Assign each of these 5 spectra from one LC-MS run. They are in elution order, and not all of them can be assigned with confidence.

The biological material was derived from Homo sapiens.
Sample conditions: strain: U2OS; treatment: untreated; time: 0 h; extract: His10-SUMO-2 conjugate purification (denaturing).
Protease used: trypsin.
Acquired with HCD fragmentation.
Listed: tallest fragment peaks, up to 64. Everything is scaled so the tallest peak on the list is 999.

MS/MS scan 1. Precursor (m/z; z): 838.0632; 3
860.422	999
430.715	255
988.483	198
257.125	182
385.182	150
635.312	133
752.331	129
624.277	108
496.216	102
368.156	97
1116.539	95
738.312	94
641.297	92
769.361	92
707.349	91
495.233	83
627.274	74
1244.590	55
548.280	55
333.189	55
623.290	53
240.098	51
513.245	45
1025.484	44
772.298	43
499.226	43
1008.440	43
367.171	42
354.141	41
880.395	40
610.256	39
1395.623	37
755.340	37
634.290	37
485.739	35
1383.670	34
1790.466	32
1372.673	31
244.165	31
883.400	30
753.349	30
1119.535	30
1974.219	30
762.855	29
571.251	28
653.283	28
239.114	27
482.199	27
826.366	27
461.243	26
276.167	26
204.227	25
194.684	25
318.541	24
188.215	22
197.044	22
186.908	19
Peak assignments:
| m/z | ion |
|---|---|
| 860.42 | y_8+ |
| 430.72 | y_8++ |
| 988.48 | y_9+ |
| 257.13 | b_2+ |
| 385.18 | b_3+ |
| 635.31 | y_6+ |
| 752.33 | b_6-NH3+ |
| 624.28 | b_5-NH3+ |
| 496.22 | b_4-NH3+ |
| 368.16 | b_3-NH3+ |
| 1116.54 | y_10+ |
| 641.30 | b_5+ |
| 769.36 | b_6+ |
| 495.23 | b_4-H2O+ |
| 1244.59 | y_11+ |
| 548.28 | y_5+ |
| 333.19 | y_3+ |
| 623.29 | b_5-H2O+ |
| 240.10 | b_2-NH3+ |
| 513.25 | b_4+ |
| 1025.48 | b_8+ |
| 499.23 | internal QQQN |
| 1008.44 | b_8-NH3+ |
| 367.17 | b_3-H2O+ |
| 880.40 | b_7-NH3+ |
| 1395.62 | b_11+ |
| 485.74 | y_9-H2O++ |
| 1372.67 | y_12+ |
| 239.11 | b_2-H2O+ |
| 461.24 | y_4+ |
| 276.17 | y_2+ |
Candidate: QQQQQQQQNQQQQPQSSQGTR at M+1
Certainty: 0.90
Could also be: none
Cleavages seen: 16 of 20
Organism: Homo sapiens
Precursor neutral mass: 2511.168 Da (M+1 peak)

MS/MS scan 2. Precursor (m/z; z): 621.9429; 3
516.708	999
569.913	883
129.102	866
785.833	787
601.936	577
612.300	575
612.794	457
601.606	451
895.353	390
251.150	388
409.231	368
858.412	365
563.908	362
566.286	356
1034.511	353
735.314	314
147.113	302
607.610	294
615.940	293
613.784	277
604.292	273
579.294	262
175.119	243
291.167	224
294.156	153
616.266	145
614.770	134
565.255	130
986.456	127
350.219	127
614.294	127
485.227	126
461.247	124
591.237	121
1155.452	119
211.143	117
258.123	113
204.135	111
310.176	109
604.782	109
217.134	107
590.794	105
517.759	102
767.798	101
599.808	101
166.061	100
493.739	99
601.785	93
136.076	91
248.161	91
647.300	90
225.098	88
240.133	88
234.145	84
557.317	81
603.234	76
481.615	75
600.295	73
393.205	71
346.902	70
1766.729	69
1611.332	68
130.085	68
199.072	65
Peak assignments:
| m/z | ion |
|---|---|
| 569.91 | y_14+++ |
| 129.10 | a_1+ |
| 785.83 | y_13++ |
| 735.31 | y_12++ |
| 147.11 | y_1+ |
| 615.94 | precursor-H2O+++ |
| 294.16 | b_2+ |
| 616.27 | precursor-NH3+++ |
| 1155.45 | y_9+ |
| 204.14 | y_2+ |
| 136.08 | Imm-Y |
| 130.09 | y_1-NH3+ |
Candidate: [Carbamyl]-IHTGEKPYQC[Carbamidomethyl]NEC[Carbamidomethyl]GK
Certainty: 0.70
Could also be: [Carbamyl]-LHTGEKPYQC[Carbamidomethyl]NEC[Carbamidomethyl]GK (0.20)
Precursor neutral mass: 1862.807 Da

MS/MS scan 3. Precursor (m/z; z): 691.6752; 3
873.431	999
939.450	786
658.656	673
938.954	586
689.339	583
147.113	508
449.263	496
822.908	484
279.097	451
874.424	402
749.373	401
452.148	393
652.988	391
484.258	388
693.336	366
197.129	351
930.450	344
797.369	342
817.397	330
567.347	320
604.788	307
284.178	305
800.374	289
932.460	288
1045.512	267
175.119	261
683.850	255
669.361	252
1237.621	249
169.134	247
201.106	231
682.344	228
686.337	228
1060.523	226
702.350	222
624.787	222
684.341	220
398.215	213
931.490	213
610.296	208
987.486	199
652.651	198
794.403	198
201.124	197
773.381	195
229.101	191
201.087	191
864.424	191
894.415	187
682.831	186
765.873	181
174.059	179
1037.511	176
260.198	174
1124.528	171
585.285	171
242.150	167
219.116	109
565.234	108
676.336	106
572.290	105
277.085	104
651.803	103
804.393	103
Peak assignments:
| m/z | ion |
|---|---|
| 873.43 | y_15++ |
| 939.45 | y_16++ isotope |
| 658.66 | y_17+++ |
| 938.95 | y_16++ |
| 822.91 | y_14++ |
| 749.37 | y_13++ |
| 484.26 | y_8++ |
| 197.13 | b_2+ |
| 930.45 | y_16-NH3++ |
| 567.35 | y_4+ |
| 284.18 | y_4++ |
| 175.12 | y_1+ |
| 169.13 | a_2+ |
| 987.49 | y_17++ |
| 864.42 | y_15-H2O++ |
| 585.29 | y_10++ |
Candidate: VPMTFITNSN[Deamidated]GEVDHRVR
Certainty: 0.98
Could also be: none
Cleavages seen: 9 of 17
Organism: Homo sapiens
Precursor neutral mass: 2072.004 Da

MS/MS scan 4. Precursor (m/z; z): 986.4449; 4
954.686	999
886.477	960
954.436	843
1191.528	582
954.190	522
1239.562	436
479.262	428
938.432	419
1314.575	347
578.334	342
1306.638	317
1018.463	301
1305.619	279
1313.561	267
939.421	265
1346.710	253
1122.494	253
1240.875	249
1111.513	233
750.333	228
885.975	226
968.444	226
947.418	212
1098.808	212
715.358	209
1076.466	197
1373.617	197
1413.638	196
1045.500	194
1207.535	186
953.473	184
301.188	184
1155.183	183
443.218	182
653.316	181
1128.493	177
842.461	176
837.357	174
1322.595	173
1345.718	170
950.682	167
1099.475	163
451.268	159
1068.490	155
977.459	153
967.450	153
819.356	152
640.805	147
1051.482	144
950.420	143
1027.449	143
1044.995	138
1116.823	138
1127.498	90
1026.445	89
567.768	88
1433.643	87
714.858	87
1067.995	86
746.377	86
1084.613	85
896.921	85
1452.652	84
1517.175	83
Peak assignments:
| m/z | ion |
|---|---|
| 954.69 | y_33++++ 2nd isotope |
| 954.44 | y_33++++ isotope |
| 1191.53 | y_19++ |
| 954.19 | y_33++++ |
| 1239.56 | y_32+++ |
| 479.26 | b_6+ |
| 938.43 | y_15++ |
| 578.33 | b_7+ |
| 1018.46 | y_16++ |
| 1111.51 | y_18++ |
| 968.44 | y_24+++ |
| 947.42 | y_7+ |
| 1076.47 | y_8+ |
| 1155.18 | y_29+++ |
| 443.22 | y_3+ |
| 1322.60 | y_21++ |
| 451.27 | a_6+ |
| 1068.49 | y_17++ isotope |
| 819.36 | y_6+ |
| 1068.00 | y_17++ |
Candidate: AGPPGVVAC[Carbamidomethyl]TEGTTYVC[Carbamidomethyl]SVC[Carbamidomethyl]PAKFDQIEQFNDHMR at M+1
Certainty: 0.90
Could also be: none
Cleavages seen: 15 of 34
Organism: Homo sapiens
Precursor neutral mass: 3941.750 Da (M+1 peak)

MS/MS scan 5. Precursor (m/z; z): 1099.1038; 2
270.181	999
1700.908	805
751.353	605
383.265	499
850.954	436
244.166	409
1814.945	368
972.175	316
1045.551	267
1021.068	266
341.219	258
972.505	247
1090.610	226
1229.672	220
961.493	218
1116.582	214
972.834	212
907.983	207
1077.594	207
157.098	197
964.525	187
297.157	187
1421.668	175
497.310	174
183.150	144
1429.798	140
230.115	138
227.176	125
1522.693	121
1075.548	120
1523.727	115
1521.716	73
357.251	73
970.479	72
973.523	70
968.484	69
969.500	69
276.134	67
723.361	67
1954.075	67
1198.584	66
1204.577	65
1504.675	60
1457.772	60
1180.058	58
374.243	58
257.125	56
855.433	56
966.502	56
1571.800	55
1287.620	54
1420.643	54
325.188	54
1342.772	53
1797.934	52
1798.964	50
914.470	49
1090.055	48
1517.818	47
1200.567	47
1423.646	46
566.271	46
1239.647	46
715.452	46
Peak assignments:
| m/z | ion |
|---|---|
| 270.18 | b_2+ |
| 1700.91 | y_16+ |
| 383.27 | b_3+ |
| 850.95 | y_16++ |
| 244.17 | y_2+ |
| 1814.95 | y_17+ |
| 1045.55 | y_9+ |
| 1021.07 | y_19++ |
| 341.22 | internal IIN |
| 1090.61 | precursor-NH3++ |
| 1229.67 | y_11+ |
| 1116.58 | y_10+ |
| 907.98 | y_17++ |
| 157.10 | b_1+ |
| 964.53 | y_18++ |
| 497.31 | b_4+ |
| 1429.80 | y_13+ |
| 227.18 | internal II |
| 357.25 | y_3+ |
| 1954.08 | b_18+ |
| 325.19 | internal INP |
| 1342.77 | y_12+ |
| 1797.93 | y_17-NH3+ |
Candidate: [Carbamyl]-IIINPSSSLLASQDETKLPK
Certainty: 0.99
Could also be: none
Cleavages seen: 11 of 19
Organism: Homo sapiens
Precursor neutral mass: 2196.193 Da